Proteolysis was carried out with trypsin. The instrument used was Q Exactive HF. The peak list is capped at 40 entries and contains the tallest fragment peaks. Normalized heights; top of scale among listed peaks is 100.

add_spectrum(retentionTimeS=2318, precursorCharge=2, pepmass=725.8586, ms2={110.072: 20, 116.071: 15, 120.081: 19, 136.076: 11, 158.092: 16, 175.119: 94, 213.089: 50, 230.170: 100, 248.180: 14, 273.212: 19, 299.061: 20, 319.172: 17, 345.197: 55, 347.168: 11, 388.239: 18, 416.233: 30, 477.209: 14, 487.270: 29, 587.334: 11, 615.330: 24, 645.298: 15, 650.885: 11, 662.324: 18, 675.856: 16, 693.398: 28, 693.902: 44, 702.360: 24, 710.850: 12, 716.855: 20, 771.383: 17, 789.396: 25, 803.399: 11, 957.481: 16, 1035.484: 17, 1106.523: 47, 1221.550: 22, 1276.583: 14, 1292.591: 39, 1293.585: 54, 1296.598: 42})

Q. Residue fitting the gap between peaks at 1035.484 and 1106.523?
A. gap=71.039; residue=alanine (A); residue mass=71.037

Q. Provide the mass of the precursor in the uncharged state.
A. 1449.703 Da, the result of (m/z minus 1.00728) times 2.

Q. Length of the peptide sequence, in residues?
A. Peptide length = 12 residues.

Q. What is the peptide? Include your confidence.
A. [TMT6plex]-DAAQSSPAFGDR
Chance of being right: 0.99
Alternatives: none found

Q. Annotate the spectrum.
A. 120.08 (immonium F), 158.09 (y1-NH3), 175.12 (y1), 230.17 (tag ion), 345.20 (b1), 347.17 (y3), 388.24 (a2), 416.23 (b2), 477.21 (y4-NH3), 487.27 (b3), 587.33 (a4), 615.33 (b4), 645.30 (y6-NH3), 662.32 (y6), 702.36 (b5), 716.86 (prec-H2O++), 771.38 (b6-H2O), 789.40 (b6), 957.48 (b8), 1035.48 (y10), 1106.52 (y11)

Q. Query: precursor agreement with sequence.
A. The expected m/z is 725.8598, making the error -1.7 ppm.

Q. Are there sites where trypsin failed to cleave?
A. There are none.

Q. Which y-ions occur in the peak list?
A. y1, y3, y6, y10 and y11.